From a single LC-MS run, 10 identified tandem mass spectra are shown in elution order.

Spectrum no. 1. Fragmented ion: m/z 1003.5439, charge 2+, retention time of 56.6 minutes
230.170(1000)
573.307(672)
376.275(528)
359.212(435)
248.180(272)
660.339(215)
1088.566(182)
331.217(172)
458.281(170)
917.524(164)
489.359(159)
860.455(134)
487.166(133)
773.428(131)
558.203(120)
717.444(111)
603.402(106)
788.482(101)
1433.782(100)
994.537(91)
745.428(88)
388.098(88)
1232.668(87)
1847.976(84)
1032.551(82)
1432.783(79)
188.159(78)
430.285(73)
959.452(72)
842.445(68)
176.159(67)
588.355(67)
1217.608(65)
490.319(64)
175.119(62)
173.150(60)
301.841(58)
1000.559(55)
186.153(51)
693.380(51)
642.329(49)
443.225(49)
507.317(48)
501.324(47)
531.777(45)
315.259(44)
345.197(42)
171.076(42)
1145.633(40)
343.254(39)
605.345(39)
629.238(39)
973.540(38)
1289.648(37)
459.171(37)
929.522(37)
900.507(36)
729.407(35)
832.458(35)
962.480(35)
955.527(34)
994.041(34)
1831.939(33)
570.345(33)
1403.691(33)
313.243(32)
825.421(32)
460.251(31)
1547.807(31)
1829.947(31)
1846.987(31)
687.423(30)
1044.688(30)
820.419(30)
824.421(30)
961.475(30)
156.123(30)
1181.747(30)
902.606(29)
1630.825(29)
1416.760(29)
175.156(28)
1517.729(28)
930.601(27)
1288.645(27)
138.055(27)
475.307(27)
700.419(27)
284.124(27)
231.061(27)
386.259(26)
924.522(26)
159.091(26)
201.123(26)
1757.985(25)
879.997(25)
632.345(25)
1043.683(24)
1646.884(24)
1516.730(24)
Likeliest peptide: (tmt)-EVDSLSLDEANNLK(tmt) picked at isotope +1 (confident, 99%)
Chemical formula: C80[13C]8H147N19[15N]2O31 | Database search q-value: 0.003
Fragment matches:
* 376.275 = y1
* 489.359 = y2
* 603.402 = y3
* 717.444 = y4
* 788.482 = y5
* 917.524 = y6
* 1032.551 = y7
* 1145.633 = y8
* 1232.668 = y9
* 1432.783 = y11
* 1547.807 = y12
* 1646.884 = y13
* 359.212 = b1
* 458.281 = b2
* 573.307 = b3
* 660.339 = b4
* 773.428 = b5
* 860.455 = b6
* 973.540 = b7
* 1088.566 = b8
* 1217.608 = b9
* 1288.645 = b10
* 1516.730 = b12
* 700.419 = y4-NH3
* 642.329 = b4-H2O
* 842.445 = b6-H2O
* 955.527 = b7-H2O
* 331.217 = a1
* 430.285 = a2
* 632.345 = a4
* 745.428 = a5
* 832.458 = a6
* 994.041 = parent-H2O^2
* 994.537 = parent-NH3^2
* 201.123 = internal SL
* 230.170 = cleaved tag
* 1289.648 = b10 isotope
* 1433.782 = y11 isotope
* 1517.729 = b12 isotope

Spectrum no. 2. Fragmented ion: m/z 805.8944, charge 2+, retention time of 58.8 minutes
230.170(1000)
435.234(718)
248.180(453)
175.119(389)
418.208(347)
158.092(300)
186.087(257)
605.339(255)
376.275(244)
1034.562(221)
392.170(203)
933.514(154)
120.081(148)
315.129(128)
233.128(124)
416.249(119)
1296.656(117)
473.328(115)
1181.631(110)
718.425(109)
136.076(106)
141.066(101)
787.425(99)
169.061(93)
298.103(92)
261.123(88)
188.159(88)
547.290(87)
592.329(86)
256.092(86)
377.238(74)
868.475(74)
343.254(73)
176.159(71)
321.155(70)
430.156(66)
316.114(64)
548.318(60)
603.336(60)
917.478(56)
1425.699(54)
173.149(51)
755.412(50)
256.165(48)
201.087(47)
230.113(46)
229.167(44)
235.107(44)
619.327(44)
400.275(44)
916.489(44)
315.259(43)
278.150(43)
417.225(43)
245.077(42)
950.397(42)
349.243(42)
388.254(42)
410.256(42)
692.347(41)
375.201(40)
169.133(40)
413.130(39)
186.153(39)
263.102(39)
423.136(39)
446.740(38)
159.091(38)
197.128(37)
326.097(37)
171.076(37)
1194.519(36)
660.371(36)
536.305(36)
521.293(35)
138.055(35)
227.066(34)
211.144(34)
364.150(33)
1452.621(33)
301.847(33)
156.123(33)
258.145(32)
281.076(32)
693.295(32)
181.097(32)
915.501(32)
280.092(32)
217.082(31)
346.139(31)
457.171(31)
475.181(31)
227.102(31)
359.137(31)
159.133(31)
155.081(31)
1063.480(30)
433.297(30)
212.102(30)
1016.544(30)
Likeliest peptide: (tmt)-WMIGAEVSDC(cam)GR picked at isotope +1 (fairly confident, 90%)
Chemical formula: C65[13C]4H109N18[15N]O21S2 | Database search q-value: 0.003
Fragment matches:
* 175.119 = y1
* 392.170 = y3
* 693.295 = y6
* 950.397 = y9
* 1063.480 = y10
* 1194.519 = y11
* 416.249 = b1
* 547.290 = b2
* 660.371 = b3
* 917.478 = b6
* 1016.544 = b7
* 158.092 = y1-NH3
* 388.254 = a1
* 159.091 = immonium W
* 230.170 = cleaved tag

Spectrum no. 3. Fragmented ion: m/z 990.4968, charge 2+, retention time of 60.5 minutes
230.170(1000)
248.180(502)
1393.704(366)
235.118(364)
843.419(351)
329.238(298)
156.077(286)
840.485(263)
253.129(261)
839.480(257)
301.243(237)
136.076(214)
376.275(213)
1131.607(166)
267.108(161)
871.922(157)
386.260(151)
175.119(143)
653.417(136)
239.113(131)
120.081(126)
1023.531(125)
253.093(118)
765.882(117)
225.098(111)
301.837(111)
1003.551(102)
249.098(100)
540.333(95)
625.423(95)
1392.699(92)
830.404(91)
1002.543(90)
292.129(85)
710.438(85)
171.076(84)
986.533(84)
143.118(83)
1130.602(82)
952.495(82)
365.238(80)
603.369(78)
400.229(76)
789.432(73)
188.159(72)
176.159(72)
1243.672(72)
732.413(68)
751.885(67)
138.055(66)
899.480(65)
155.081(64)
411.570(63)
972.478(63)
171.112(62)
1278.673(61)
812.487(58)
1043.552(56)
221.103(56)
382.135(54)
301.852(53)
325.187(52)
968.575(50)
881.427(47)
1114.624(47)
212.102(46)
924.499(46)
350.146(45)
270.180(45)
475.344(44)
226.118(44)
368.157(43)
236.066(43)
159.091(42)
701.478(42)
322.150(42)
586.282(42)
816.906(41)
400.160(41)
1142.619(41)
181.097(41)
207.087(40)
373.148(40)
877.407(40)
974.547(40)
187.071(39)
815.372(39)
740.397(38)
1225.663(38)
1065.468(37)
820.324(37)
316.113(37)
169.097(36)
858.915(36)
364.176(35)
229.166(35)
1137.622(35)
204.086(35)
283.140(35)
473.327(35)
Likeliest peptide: (tmt)-VGPGLGEYQFDHETLS picked at isotope +2 (confident, 99%)
Chemical formula: C86[13C]4H133N20[15N]O29 | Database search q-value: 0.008
Fragment matches:
* 586.282 = y5
* 329.238 = b1
* 386.260 = b2
* 540.333 = b4
* 653.417 = b5
* 710.438 = b6
* 839.480 = b7
* 1002.543 = b8
* 1130.602 = b9
* 1392.699 = b11
* 301.243 = a1
* 625.423 = a5
* 974.547 = a8
* 120.081 = immonium F
* 136.076 = immonium Y
* 230.170 = cleaved tag
* 840.485 = b7 isotope
* 1003.551 = b8 isotope
* 1131.607 = b9 isotope
* 1393.704 = b11 isotope

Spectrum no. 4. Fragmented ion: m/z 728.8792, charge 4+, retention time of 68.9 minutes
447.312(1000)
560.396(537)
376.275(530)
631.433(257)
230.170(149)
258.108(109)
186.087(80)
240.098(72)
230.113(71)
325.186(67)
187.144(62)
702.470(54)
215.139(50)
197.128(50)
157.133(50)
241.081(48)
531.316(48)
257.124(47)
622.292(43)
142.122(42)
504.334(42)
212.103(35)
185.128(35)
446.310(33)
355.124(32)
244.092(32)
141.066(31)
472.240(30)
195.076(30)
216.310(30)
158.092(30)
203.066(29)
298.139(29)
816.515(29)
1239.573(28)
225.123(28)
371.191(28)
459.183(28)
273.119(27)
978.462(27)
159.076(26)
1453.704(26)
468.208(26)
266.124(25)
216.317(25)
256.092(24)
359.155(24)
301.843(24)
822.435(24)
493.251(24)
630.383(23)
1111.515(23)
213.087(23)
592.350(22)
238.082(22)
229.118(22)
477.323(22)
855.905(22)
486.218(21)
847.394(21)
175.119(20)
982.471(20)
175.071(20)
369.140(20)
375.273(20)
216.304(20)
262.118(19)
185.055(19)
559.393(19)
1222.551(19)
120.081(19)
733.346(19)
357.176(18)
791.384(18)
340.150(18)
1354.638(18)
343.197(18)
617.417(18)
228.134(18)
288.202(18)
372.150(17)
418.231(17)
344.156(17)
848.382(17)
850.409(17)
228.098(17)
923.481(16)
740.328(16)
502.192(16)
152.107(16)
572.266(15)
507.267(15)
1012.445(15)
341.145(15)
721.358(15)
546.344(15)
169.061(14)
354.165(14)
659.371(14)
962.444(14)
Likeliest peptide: LTQENFDLQHQVQELDSANAALAK(tmt) (confident, 99%)
Chemical formula: C123[13C]4H203N34[15N]O43 | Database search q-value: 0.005
Fragment matches:
* 376.275 = y1
* 447.312 = y2
* 560.396 = y3
* 631.433 = y4
* 702.470 = y5
* 816.515 = y6
* 215.139 = b2
* 343.197 = b3
* 472.240 = b4
* 733.346 = b6
* 848.382 = b7
* 1354.638 = b11
* 1453.704 = b12
* 791.384 = b13^2
* 855.905 = b14^2
* 197.128 = b2-H2O
* 325.186 = b3-H2O
* 847.394 = b14-NH3^2
* 187.144 = a2
* 141.066 = internal SA-H2O
* 157.133 = internal AL-CO
* 158.092 = internal AN-CO
* 159.076 = internal SA
* 175.071 = internal DS-CO
* 185.055 = internal DS-H2O
* 185.128 = internal AL
* 186.087 = internal AN
* 203.066 = internal DS
* 212.103 = internal TQ-H2O
* 228.134 = internal QV
* 229.118 = internal DL
* 230.113 = internal TQ
* 240.098 = internal QE-H2O
* 244.092 = internal EN
* 257.124 = internal ANA
* 258.108 = internal QE
* 262.118 = internal NF
* 266.124 = internal QH
* 273.119 = internal SAN
* 341.145 = internal TQE-H2O
* 344.156 = internal SANA
* 357.176 = internal DLQ
* 359.155 = internal TQE
* 371.191 = internal QEL
* 372.150 = internal QEN
* 486.218 = internal QELD
* 493.251 = internal QHQV
* 507.267 = internal LQHQ
* 120.081 = immonium F
* 230.170 = cleaved tag

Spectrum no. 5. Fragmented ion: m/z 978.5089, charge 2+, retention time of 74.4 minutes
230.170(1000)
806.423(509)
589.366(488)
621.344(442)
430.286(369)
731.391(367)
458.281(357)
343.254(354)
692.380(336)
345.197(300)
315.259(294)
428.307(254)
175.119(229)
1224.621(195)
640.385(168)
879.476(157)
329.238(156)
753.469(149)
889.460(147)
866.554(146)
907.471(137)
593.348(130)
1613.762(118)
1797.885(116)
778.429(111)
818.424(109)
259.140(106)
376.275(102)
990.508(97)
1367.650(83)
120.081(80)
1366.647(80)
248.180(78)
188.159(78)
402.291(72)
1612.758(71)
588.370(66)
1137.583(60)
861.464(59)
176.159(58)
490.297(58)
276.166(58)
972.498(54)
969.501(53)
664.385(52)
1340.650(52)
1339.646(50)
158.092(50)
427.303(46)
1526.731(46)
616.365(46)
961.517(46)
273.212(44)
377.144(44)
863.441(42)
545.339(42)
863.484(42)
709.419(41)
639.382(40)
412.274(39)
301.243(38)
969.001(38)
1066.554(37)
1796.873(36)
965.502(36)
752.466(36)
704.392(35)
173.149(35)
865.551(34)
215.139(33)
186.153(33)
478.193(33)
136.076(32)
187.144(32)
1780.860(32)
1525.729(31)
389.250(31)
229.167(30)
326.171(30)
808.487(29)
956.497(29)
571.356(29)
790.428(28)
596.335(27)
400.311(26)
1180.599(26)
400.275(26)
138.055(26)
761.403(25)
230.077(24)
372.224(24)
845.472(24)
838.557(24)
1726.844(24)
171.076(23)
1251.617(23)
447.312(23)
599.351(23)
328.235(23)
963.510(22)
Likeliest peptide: (tmt)-LSWDSATFNDVTITR picked at isotope +1 (confident, 99%)
Chemical formula: C84[13C]4H136N21[15N]O28 | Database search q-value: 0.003
Fragment matches:
* 175.119 = y1
* 276.166 = y2
* 389.250 = y3
* 490.297 = y4
* 589.366 = y5
* 704.392 = y6
* 965.502 = y8
* 1066.554 = y9
* 1224.621 = y11
* 1339.646 = y12
* 1525.729 = y13
* 1612.758 = y14
* 343.254 = b1
* 430.286 = b2
* 616.365 = b3
* 731.391 = b4
* 818.424 = b5
* 889.460 = b6
* 990.508 = b7
* 1137.583 = b8
* 1251.617 = b9
* 1366.647 = b10
* 158.092 = y1-NH3
* 259.140 = y2-NH3
* 372.224 = y3-NH3
* 571.356 = y5-H2O
* 412.274 = b2-H2O
* 972.498 = b7-H2O
* 315.259 = a1
* 402.291 = a2
* 588.370 = a3
* 790.428 = a5
* 861.464 = a6
* 969.001 = parent-H2O^2
* 969.501 = parent-NH3^2
* 377.144 = internal FND
* 478.193 = internal TFND
* 120.081 = immonium F
* 230.170 = cleaved tag
* 1340.650 = y12 isotope
* 1367.650 = b10 isotope
* 1526.731 = y13 isotope
* 1613.762 = y14 isotope

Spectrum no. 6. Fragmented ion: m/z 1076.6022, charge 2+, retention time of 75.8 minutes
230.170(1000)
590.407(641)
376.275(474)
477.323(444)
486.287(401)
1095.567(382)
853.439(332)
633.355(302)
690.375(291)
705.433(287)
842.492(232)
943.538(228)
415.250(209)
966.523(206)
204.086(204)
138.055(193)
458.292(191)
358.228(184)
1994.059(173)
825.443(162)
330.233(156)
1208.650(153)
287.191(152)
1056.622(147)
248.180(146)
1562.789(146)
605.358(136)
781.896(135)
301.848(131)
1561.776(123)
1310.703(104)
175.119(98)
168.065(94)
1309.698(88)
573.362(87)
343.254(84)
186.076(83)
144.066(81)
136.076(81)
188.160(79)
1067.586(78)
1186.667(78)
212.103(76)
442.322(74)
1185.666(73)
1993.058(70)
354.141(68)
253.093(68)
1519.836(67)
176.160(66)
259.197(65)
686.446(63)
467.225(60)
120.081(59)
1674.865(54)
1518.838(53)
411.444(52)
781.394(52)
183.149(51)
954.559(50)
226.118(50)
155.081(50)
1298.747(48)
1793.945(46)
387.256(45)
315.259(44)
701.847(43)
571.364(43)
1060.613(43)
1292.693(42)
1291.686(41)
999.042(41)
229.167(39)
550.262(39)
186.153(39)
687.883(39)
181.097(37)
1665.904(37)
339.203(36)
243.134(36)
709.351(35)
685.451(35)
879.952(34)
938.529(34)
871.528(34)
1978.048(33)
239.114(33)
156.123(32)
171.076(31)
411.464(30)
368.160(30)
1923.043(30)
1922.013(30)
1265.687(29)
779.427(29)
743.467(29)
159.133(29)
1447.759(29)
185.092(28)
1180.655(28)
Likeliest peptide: (tmt)-GAGAFGYLEITHDITK(tmt) picked at isotope +1 (confident, 99%)
Chemical formula: C93[13C]8H157N21[15N]2O28 | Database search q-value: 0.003
Fragment matches:
* 376.275 = y1
* 477.323 = y2
* 590.407 = y3
* 705.433 = y4
* 842.492 = y5
* 943.538 = y6
* 1056.622 = y7
* 1185.666 = y8
* 1298.747 = y9
* 1518.838 = y11
* 1665.904 = y12
* 1793.945 = y14
* 287.191 = b1
* 358.228 = b2
* 415.250 = b3
* 486.287 = b4
* 633.355 = b5
* 690.375 = b6
* 853.439 = b7
* 966.523 = b8
* 1095.567 = b9
* 1208.650 = b10
* 1309.698 = b11
* 1561.776 = b13
* 781.394 = b13^2
* 1674.865 = b14
* 1291.686 = b11-H2O
* 259.197 = a1
* 330.233 = a2
* 387.256 = a3
* 458.292 = a4
* 605.358 = a5
* 825.443 = a7
* 938.529 = a8
* 1180.655 = a10
* 1067.586 = parent-NH3^2
* 239.114 = internal TH
* 243.134 = internal LE
* 253.093 = internal HD
* 354.141 = internal THD
* 368.160 = internal FGY
* 467.225 = internal ITHD
* 120.081 = immonium F
* 136.076 = immonium Y
* 230.170 = cleaved tag
* 781.896 = b13^2 isotope
* 1186.667 = y8 isotope
* 1292.693 = b11-H2O isotope
* 1310.703 = b11 isotope
* 1519.836 = y11 isotope
* 1562.789 = b13 isotope

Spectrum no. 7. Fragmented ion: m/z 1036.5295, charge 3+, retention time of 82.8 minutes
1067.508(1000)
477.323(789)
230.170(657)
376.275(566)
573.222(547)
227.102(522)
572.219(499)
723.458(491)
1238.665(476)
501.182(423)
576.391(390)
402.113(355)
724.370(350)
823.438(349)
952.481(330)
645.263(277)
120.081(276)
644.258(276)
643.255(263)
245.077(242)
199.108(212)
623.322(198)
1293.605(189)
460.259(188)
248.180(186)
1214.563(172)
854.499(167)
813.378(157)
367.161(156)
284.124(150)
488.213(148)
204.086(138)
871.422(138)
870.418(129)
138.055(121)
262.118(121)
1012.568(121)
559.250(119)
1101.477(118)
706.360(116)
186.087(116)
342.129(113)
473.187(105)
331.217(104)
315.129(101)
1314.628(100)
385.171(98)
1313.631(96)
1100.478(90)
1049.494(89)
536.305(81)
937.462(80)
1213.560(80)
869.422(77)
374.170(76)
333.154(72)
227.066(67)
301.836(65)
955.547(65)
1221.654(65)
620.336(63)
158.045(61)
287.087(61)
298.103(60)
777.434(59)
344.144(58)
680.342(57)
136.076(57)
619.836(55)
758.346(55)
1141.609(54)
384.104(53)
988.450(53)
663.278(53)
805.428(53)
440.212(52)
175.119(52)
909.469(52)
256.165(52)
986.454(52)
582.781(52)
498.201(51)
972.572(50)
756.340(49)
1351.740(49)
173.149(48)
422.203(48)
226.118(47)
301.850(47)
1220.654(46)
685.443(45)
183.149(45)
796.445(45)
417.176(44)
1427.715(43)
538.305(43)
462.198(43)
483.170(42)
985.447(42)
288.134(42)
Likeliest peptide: (tmt)-TEYTVEDPEFNAELPEGTMFVTK(tmt) picked at isotope +2 (fairly confident, 90%)
Chemical formula: C134[13C]8H215N27[15N]2O46S | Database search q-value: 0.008
Fragment matches:
* 376.275 = y1
* 477.323 = y2
* 576.391 = y3
* 723.458 = y4
* 854.499 = y5
* 955.547 = y6
* 1012.568 = y7
* 1141.609 = y8
* 1238.665 = y9
* 619.836 = y9^2
* 1351.740 = y10
* 331.217 = b1
* 460.259 = b2
* 623.322 = b3
* 724.370 = b4
* 823.438 = b5
* 952.481 = b6
* 1067.508 = b7
* 1293.605 = b9
* 1220.654 = y9-H2O
* 1314.628 = y21-H2O^2
* 706.360 = b4-H2O
* 805.428 = b5-H2O
* 1049.494 = b7-H2O
* 186.087 = internal NA
* 199.108 = internal PE-CO
* 227.066 = internal ED-H2O
* 227.102 = internal PE
* 245.077 = internal ED
* 262.118 = internal FN
* 284.124 = internal PEG
* 315.129 = internal NAE
* 333.154 = internal FNA
* 342.129 = internal EDP
* 344.144 = internal VED
* 374.170 = internal PEF
* 385.171 = internal PEGT
* 462.198 = internal EFNA
* 488.213 = internal PEFN
* 559.250 = internal PEFNA
* 663.278 = internal PEGTMF
* 120.081 = immonium F
* 136.076 = immonium Y
* 230.170 = cleaved tag
* 620.336 = y9^2 isotope
* 1221.654 = y9-H2O isotope

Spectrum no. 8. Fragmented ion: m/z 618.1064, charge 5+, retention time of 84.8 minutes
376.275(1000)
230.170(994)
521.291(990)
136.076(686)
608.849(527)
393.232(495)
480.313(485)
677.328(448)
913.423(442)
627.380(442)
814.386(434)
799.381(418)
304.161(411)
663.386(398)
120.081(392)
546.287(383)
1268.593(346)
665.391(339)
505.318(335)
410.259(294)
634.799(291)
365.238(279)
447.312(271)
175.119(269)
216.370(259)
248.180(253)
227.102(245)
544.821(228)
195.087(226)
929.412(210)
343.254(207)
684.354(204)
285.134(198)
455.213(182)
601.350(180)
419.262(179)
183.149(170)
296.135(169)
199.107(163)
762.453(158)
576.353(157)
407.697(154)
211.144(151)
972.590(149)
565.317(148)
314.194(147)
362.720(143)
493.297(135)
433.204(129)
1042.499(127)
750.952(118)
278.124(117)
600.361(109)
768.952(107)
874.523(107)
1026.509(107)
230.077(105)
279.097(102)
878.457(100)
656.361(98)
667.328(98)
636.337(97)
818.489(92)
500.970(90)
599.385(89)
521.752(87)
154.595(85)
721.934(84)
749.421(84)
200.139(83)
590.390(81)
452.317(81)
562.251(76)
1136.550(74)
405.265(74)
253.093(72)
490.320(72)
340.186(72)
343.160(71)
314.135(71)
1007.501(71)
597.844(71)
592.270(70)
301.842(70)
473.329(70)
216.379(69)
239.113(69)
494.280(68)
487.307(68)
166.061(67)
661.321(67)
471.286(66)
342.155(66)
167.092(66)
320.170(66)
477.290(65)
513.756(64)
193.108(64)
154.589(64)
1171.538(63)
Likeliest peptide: (tmt)-YQYDNLVFHGHTIPELDHMLEER picked at isotope +1 (confident, 99%)
Chemical formula: C136[13C]4H206N35[15N]O41S | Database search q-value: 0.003
Fragment matches:
* 175.119 = y1
* 304.161 = y2
* 433.204 = y3
* 546.287 = y4
* 677.328 = y5
* 814.386 = y6
* 407.697 = y6^2
* 929.412 = y7
* 1042.499 = y8
* 521.752 = y8^2
* 1171.538 = y9
* 1268.593 = y10
* 634.799 = y10^2
* 393.232 = b1
* 521.291 = b2
* 684.354 = b3
* 799.381 = b4
* 913.423 = b5
* 1026.509 = b6
* 667.328 = b3-NH3
* 365.238 = a1
* 493.297 = a2
* 656.361 = a3
* 278.124 = internal GHT-H2O
* 296.135 = internal GHT
* 340.186 = internal IPE
* 342.155 = internal FHG
* 343.160 = internal DNL
* 455.213 = internal PELD
* 592.270 = internal PELDH
* 120.081 = immonium F
* 136.076 = immonium Y
* 230.170 = cleaved tag

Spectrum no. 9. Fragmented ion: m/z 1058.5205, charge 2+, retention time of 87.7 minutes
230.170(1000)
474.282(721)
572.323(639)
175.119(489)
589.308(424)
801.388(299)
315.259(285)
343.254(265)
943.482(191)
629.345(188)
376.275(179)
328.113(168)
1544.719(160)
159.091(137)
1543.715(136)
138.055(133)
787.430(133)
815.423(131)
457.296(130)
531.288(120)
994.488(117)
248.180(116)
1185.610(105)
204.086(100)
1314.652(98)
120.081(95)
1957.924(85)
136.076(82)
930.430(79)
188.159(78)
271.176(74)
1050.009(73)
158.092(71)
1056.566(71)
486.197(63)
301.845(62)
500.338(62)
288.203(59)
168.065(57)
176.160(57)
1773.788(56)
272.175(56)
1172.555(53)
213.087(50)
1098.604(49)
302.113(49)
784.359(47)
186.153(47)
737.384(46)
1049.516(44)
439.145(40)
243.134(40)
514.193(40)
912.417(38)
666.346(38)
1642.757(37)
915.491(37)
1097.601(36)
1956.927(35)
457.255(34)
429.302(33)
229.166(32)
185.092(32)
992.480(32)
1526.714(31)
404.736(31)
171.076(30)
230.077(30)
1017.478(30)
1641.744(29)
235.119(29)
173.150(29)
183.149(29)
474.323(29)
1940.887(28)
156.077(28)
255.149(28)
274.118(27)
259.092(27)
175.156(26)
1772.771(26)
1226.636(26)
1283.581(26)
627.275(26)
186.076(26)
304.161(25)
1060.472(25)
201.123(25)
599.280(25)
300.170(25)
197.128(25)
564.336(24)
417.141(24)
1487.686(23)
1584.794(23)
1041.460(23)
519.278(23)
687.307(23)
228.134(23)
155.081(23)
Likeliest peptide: (tmt)-INDGWQLEEPDDWLR picked at isotope +1 (confident, 99%)
Chemical formula: C92[13C]4H140N23[15N]O30 | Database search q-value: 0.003
Fragment matches:
* 175.119 = y1
* 288.203 = y2
* 474.282 = y3
* 589.308 = y4
* 801.388 = y6
* 930.430 = y7
* 1172.555 = y9
* 1543.715 = y12
* 1772.771 = y14
* 343.254 = b1
* 457.296 = b2
* 572.323 = b3
* 629.345 = b4
* 815.423 = b5
* 943.482 = b6
* 1056.566 = b7
* 1185.610 = b8
* 1314.652 = b9
* 1641.744 = b12
* 158.092 = y1-NH3
* 271.176 = y2-NH3
* 457.255 = y3-NH3
* 687.307 = y5-NH3
* 784.359 = y6-NH3
* 912.417 = y7-H2O
* 1041.460 = y8-H2O
* 1283.581 = y10-NH3
* 315.259 = a1
* 429.302 = a2
* 787.430 = a5
* 915.491 = a6
* 185.092 = internal PD-CO
* 213.087 = internal PD
* 230.077 = internal ND
* 243.134 = internal LE
* 259.092 = internal EE
* 272.175 = internal WL-CO
* 274.118 = internal DW-CO
* 300.170 = internal WL
* 302.113 = internal DW
* 328.113 = internal PDD
* 417.141 = internal DDW
* 514.193 = internal PDDW
* 627.275 = internal PDDWL
* 159.091 = immonium W
* 230.170 = cleaved tag
* 1544.719 = y12 isotope
* 1642.757 = b12 isotope
* 1773.788 = y14 isotope

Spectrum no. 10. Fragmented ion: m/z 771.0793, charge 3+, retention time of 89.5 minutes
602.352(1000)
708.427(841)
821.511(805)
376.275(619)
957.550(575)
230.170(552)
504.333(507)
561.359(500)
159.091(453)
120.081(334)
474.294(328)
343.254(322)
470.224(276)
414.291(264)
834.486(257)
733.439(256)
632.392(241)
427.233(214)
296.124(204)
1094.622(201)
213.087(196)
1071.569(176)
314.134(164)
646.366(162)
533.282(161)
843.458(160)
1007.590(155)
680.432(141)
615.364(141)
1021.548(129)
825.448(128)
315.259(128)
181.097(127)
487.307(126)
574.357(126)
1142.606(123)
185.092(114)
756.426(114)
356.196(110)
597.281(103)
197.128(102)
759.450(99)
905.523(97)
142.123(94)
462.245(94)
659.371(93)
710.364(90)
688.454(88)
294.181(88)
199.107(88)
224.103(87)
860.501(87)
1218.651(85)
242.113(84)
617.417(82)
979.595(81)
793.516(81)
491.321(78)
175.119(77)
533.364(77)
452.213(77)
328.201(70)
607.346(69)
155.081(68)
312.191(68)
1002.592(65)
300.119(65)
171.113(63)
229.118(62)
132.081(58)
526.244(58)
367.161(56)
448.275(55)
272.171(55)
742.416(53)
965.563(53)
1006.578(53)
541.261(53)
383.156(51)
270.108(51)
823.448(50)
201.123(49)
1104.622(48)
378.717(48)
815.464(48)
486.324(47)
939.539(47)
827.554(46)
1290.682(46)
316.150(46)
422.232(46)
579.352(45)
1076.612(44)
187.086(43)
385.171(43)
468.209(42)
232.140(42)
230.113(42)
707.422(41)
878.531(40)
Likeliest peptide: (tmt)-IMQPGSLDAFPTLLAFM(ox)GR picked at isotope +1 (confident, 99%)
Chemical formula: C102[13C]4H169N24[15N]O28S2 | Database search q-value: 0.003
Fragment matches:
* 175.119 = y1
* 232.140 = y2
* 526.244 = y4
* 597.281 = y5
* 710.364 = y6
* 823.448 = y7
* 1021.548 = y9
* 343.254 = b1
* 474.294 = b2
* 602.352 = b3
* 756.426 = b5
* 843.458 = b6
* 1071.569 = b8
* 1142.606 = b9
* 462.245 = y4-CH4SO
* 533.282 = y5-CH4SO
* 646.366 = y6-CH4SO
* 759.450 = y7-CH4SO
* 860.501 = y8-CH4SO
* 957.550 = y9-CH4SO
* 1104.622 = y10-CH4SO
* 1290.682 = y12-CH4SO
* 825.448 = b6-H2O
* 315.259 = a1
* 574.357 = a3
* 815.464 = a6
* 224.103 = internal PGS-H2O
* 242.113 = internal PGS
* 294.181 = internal PTL-H2O
* 312.191 = internal PTL
* 316.150 = internal SLD
* 470.224 = internal PGSLD
* 541.261 = internal PGSLDA
* 120.081 = immonium F
* 230.170 = cleaved tag

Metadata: The sample is from Haliotis discus hannai. Sample details: run type: fraction series; material: cerebral ganglion; time of day: 00:00 (group D) and 12:00 (group L) mixed in TMT set. The proteins were cleaved with trypsin. MS instrument: LTQ FT | fragmentation: HCD.